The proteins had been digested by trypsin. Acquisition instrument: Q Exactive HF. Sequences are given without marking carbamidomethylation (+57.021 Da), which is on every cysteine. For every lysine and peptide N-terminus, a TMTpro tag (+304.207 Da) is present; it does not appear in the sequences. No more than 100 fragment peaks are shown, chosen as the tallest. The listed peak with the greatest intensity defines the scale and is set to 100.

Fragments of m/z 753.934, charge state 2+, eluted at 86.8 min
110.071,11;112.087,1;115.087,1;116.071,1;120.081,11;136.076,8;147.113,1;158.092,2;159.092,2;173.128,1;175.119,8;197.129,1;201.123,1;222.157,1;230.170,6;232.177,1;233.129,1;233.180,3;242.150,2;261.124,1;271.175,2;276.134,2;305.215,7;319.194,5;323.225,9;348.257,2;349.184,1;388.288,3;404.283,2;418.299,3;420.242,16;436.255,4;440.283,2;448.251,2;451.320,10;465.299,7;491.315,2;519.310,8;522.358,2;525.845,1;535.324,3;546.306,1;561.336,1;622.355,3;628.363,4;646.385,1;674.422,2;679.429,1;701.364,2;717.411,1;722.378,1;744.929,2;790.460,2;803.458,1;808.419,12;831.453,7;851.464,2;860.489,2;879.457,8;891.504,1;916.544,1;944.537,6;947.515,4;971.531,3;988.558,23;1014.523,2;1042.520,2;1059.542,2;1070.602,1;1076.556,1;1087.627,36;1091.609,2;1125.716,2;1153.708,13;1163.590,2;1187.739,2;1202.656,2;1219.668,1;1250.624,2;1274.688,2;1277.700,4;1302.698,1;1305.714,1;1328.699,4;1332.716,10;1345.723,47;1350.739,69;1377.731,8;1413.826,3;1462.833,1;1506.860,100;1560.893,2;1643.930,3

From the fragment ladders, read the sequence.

The precursor at m/z 753.934, charge 2+, has a neutral mass of 1505.853 Da.

y series, read from the C-terminus, beginning at water plus a proton (19.018):
y1 175.119: +156.101 = R
y? 790.460: +615.341 = residues left unassigned
y? 891.504: +101.044 = T
y? 988.558: +97.054 = P
y? 1087.627: +99.069 = V
From the final y ion to the whole peptide (MH+): 419.23 = D with the terminal +304.21

We read the b series from the N-terminus, starting from a proton (1.007):
b1 420.242: +419.235 = D with the terminal +304.21
b2 519.310: +99.068 = V
b4 717.411: +198.101 = a gap that could be P + T
b? 831.453: +114.042 = possibly N, or G + G
b? 944.537: +113.084 = L/I
b? 1091.609: +147.072 = F
b? 1219.668: +128.059 = Q
MH+ - H2O - last b ion: 269.18 = a gap that could be L/I + R

Given the precursor mass, the b ion at 1219.668 and the y ion at 175.119 break bonds that are 113.08 apart: L/I

From these steps alone: DVPT[gap 114.042]LFQLR. L stands for leucine or isoleucine, which have the same mass.

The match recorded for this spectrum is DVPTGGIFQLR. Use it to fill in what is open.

114.042 = GG (calculated 114.043)
Whole peptide: calculated 1505.853 Da, measured 1505.853.

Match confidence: firm, 99%
Fragment ions: 175.119 y1 | 790.460 y7 | 891.504 y8 | 988.558 y9 | 1087.627 y10 | 420.242 b1 | 519.310 b2 | 717.411 b4 | 831.453 b6 | 944.537 b7 | 1091.609 b8 | 1219.668 b9 | 158.092 y1-NH3 | 271.175 y2-NH3 | 546.306 y4-NH3 | 971.531 y9-NH3 | 1070.602 y10-NH3 | 491.315 a2 | 803.458 a6 | 916.544 a7 | 744.929 prec-H2O(2+) | 1506.860 prec | 112.087 imm R-NH3 | 120.081 imm F | 305.215 whole tag